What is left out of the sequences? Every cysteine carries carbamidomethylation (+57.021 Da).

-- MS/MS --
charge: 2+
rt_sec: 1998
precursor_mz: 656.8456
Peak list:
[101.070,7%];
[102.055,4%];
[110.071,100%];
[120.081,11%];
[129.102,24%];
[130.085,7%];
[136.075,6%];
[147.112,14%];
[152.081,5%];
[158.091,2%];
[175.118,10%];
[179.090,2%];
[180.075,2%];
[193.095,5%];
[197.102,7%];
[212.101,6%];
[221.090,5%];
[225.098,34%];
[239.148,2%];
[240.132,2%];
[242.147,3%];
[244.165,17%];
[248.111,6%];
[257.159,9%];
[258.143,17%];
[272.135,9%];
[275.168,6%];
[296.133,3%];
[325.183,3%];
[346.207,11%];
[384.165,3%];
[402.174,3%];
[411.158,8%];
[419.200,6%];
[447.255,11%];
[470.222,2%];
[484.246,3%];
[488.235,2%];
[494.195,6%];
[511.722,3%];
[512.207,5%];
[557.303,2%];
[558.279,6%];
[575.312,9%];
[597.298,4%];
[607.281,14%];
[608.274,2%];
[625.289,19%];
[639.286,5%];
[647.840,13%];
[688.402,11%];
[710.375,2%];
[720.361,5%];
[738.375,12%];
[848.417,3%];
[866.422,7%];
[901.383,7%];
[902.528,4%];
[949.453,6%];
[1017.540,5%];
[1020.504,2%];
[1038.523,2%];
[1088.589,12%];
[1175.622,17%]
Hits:
- HSADTIIQTAQK, probability 99%
Modified residues: none
Chemical formula: C55H93N17O20
Backbone bonds with an ion: 11 of 11
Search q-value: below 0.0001
From protein: NCKAP1 (MEDL_60441, A0A8S3UT88)
Residues: 124-135
Taxon: Mytilus edulis
Neutral mass: 1311.677 Da
Residues whose order the peaks leave open: none
Peak identities: H immonium (110.071) | b2 (225.098) | y1-H2O (129.102) | b6 (625.289) | y11 (1175.622) | y2-NH3 (258.143) | b6-H2O (607.281) | y1 (147.112) | precursor-H2O++ (647.840) | y10 (1088.589) | b7 (738.375) | y4 (447.255) | y6 (688.402) | y3 (346.207) | y5 (575.312) | y2-H2O (257.159) | b4 (411.158) | Q immonium (101.070) | y1-NH3 (130.085) | a2 (197.102) | b8 (866.422) | b5-H2O (494.195) | y5-NH3 (558.279) | y2 (275.168) | y9 (1017.540) | b7-H2O (720.361) | b5 (512.207) | a6 (597.298) | y8 (902.528) | b9++ (484.246) | internal IQ (242.147) | b8-H2O (848.417) | b3 (296.133) | b10 (1038.523) | b10-H2O (1020.504) | a7 (710.375) | y5-H2O (557.303)

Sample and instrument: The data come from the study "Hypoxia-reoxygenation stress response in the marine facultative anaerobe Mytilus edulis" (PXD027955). The specimen is from Mytilus edulis. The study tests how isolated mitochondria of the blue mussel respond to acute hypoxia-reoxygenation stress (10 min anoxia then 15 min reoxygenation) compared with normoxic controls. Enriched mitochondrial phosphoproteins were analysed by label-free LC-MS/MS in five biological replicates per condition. The sample: material: digestive gland mitochondria; extract: phosphoprotein enrichment; treatment: normoxic control. The proteins were cleaved with trypsin. The instrument used was Q Exactive.